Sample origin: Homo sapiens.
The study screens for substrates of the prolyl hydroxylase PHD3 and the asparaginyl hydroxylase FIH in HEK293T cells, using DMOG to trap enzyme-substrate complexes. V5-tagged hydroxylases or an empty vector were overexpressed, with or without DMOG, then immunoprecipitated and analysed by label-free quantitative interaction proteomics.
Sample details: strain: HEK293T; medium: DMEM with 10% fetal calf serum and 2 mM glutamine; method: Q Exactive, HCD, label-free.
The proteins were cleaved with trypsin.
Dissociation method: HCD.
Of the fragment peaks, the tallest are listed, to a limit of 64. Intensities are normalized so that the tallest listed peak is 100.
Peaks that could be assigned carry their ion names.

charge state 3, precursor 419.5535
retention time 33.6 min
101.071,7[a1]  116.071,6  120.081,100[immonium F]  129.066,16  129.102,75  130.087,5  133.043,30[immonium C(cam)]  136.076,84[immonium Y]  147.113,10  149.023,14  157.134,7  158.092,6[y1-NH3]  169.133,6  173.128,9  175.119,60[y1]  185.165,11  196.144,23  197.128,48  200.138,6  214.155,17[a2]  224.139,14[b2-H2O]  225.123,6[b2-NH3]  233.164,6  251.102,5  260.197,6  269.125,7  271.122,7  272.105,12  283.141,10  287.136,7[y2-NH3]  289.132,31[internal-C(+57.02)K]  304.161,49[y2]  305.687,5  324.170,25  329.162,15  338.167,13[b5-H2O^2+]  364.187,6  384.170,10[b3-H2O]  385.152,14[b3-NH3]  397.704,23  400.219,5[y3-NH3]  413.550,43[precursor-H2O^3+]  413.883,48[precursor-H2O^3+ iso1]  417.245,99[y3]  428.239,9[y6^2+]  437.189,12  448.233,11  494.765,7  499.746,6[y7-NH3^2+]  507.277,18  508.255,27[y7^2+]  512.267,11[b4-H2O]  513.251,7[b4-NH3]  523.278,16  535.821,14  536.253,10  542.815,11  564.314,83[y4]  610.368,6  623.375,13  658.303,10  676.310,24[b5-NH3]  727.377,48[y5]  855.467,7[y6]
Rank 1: QIC(+57.02)KYFLER [almost certain]
Modifications: carbamidomethylation on C3 | Theoretical neutral mass: 1255.6383 Da | Precursor mass error: +0.3 ppm | Bonds covered: 7 of 8